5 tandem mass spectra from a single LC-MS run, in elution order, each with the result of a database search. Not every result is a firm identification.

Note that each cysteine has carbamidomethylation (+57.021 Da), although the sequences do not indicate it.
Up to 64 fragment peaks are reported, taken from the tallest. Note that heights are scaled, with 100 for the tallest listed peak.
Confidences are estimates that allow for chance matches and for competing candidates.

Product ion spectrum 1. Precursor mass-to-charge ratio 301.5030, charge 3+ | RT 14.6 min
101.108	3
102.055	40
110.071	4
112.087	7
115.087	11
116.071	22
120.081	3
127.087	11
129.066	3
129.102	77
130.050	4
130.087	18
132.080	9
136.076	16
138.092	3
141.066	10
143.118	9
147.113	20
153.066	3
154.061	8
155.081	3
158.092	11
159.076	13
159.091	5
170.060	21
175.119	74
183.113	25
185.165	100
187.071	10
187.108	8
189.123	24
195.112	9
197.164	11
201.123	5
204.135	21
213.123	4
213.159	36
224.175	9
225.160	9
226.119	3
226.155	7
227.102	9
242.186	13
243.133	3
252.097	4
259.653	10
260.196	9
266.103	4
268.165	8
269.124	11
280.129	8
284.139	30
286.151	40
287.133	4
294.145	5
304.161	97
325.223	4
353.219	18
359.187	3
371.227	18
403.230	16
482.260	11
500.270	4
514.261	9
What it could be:
1. KLEEVER (confidence 95%)
Backbone bonds with an ion: 5 of 6
Measured neutral mass: 901.487 Da
Matched peaks: 101.108 = a1 | 102.055 = imm(E) | 112.087 = imm(R-NH3) | 158.092 = y1-NH3 | 175.119 = y1 | 224.175 = b2-H2O | 225.160 = b2-NH3 | 242.186 = b2 | 286.151 = y2-H2O | 287.133 = y2-NH3 | 304.161 = y2 | 353.219 = b3-H2O | 371.227 = b3 | 403.230 = y3 | 482.260 = b4-H2O | 500.270 = b4 | 514.261 = y4-H2O

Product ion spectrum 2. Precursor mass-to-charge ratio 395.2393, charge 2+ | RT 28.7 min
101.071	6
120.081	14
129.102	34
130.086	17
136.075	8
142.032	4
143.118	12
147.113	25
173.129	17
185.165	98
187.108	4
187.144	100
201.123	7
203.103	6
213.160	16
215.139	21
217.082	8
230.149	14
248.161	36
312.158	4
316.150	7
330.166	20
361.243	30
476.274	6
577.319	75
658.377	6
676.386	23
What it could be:
1. LVTDLTK (confidence 95%)
Backbone bonds with an ion: 6 of 6
Measured neutral mass: 788.464 Da
Matched peaks: 129.102 = y1-H2O | 130.086 = y1-NH3 | 147.113 = y1 | 173.129 = internal-VT-CO | 185.165 = a2 | 187.144 = internal-LT-CO | 201.123 = internal-VT | 213.160 = b2 | 215.139 = internal-LT | 217.082 = internal-TD | 230.149 = y2-H2O | 248.161 = y2 | 312.158 = internal-TDL-H2O | 316.150 = internal-VTD | 330.166 = internal-TDL | 361.243 = y3 | 476.274 = y4 | 577.319 = y5 | 658.377 = y6-H2O | 676.386 = y6

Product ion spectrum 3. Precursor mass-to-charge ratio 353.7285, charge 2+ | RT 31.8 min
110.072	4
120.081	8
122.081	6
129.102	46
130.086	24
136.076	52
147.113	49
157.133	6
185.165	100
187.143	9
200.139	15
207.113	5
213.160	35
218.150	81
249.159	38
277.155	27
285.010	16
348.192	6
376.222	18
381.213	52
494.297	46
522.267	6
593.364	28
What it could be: none found
Measured neutral mass: 705.442 Da

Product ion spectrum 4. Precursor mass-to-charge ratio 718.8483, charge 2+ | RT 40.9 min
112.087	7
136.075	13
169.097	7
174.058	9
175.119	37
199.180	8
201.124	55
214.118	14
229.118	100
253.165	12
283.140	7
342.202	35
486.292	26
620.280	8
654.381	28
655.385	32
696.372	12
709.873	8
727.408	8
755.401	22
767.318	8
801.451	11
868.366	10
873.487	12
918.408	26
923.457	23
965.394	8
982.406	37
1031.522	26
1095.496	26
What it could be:
1. DLLLNTM(+15.99)SQEEK (confidence 90%)
Backbone bonds with an ion: 6 of 11
Species: Homo sapiens
Measured neutral mass: 1435.682 Da
Matched peaks: 201.124 = a2 | 229.118 = b2 | 342.202 = b3 | 620.280 = y5 | 767.318 = y6 | 868.366 = y7 | 918.408 = y8-CH4SO | 965.394 = y8-NH3 | 982.406 = y8 | 1095.496 = y9

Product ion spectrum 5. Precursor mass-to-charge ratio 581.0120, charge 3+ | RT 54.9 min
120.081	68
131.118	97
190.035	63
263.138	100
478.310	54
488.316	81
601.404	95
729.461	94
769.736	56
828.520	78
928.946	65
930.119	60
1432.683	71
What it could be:
1. LNTEVASVVVQLLSIR (confidence 90%)
Backbone bonds with an ion: 4 of 15
Species: Homo sapiens
Measured neutral mass: 1740.014 Da
Matched peaks: 488.316 = y4 | 601.404 = y5 | 729.461 = y6 | 828.520 = y7

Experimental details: The sample under study is from Homo sapiens. Proteins were digested with trypsin. MS2 spectra: HCD, acquired on Q Exactive HF.